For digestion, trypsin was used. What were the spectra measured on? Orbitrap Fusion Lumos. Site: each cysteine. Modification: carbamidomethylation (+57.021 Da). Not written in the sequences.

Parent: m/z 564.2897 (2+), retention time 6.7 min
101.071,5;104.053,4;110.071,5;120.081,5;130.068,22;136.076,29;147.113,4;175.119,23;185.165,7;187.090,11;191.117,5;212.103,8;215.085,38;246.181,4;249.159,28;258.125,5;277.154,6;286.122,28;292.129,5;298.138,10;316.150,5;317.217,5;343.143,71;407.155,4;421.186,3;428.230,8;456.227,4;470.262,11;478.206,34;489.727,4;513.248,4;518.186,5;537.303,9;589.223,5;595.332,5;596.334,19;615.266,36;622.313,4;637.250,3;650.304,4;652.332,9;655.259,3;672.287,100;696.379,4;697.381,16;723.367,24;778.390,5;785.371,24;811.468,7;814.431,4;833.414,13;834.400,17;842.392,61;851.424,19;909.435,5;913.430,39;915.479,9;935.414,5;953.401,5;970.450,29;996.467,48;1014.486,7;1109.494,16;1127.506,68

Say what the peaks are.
{"Y immonium": 136.076, "a2": 249.159, "y7": 723.367, "y8": 851.424, "y8-17": 834.400, "y8-18": 833.414, "y5": 537.303, "y6": 652.332, "y9": 1014.486, "b2": 277.154, "int(GYA)": 292.129, "y3": 317.217, "Q immonium": 101.071, "y1": 147.113, "int(ADGY)": 407.155, "y2": 246.181}

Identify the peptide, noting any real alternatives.
LYQADGYAVK
Confidence: 99%
Alternative assignments: none close

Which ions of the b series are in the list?
b2.

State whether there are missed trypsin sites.
No.

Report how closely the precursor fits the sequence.
Calculation gives m/z 564.2902, hence an error of -0.9 ppm.